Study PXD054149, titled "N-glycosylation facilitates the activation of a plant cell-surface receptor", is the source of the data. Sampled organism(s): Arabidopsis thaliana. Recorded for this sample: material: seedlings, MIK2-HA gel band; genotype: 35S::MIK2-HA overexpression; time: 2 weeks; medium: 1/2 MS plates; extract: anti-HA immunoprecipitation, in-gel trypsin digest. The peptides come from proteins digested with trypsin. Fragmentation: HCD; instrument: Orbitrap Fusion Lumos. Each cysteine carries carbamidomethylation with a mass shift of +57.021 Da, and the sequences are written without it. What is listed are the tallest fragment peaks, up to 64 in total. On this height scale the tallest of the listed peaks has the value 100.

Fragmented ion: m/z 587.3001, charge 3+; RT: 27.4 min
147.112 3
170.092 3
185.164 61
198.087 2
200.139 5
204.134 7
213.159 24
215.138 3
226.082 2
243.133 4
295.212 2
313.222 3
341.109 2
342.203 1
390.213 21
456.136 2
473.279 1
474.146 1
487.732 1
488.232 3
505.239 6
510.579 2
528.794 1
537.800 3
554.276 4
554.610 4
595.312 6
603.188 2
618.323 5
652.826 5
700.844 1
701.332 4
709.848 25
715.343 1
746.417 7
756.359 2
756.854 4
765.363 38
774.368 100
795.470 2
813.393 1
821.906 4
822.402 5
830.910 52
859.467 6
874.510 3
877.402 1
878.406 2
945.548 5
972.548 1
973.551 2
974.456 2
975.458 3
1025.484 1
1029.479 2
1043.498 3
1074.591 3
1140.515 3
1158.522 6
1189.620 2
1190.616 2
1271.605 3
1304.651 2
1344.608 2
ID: VLENDDEAKKLDWGK
Confidence: confident
Modifications: none
Molecular formula: C77H122N20O27
Bond coverage: 14 of 14
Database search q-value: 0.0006
Order not shown by the fragments: none
Fragment assignments: y1 at 147.112, a2 at 185.164, int(AK) at 200.139, y2 at 204.134, b2 at 213.159, int(LE-28) at 215.138, int(LE) at 243.133, b3 at 342.203, y3 at 390.213, y8^2 at 473.279, int(ENDD) at 474.146, y4 at 505.239, y9-18^2 at 528.794, y9^2 at 537.800, y14^3 at 554.276, y14^3 M+1 at 554.610, y10^2 at 595.312, y5 at 618.323, y11^2 at 652.826, y12-18^2 at 700.844, y12-17^2 at 701.332, y12^2 at 709.848, y6 at 746.417, y13-18^2 at 765.363, y13^2 at 774.368, y14-18^2 at 821.906, y14-17^2 at 822.402, y14^2 at 830.910, y7 at 874.510, y8 at 945.548, y9 at 1074.591, y10 at 1189.620, y10 M+1 at 1190.616, y11 at 1304.651